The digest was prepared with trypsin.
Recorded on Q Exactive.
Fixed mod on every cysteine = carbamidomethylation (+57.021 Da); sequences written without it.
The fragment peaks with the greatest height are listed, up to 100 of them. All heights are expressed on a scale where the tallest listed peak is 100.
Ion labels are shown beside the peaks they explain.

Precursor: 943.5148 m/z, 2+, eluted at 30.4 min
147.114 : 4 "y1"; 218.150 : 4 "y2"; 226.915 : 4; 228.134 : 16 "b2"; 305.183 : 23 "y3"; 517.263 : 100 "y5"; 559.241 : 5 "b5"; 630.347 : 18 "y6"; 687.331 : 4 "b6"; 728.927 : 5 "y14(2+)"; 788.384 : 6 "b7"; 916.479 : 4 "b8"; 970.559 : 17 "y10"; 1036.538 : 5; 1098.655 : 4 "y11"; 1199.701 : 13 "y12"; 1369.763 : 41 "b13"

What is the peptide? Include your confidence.
VQSDEKTKGGLIIPDSAK (very strong)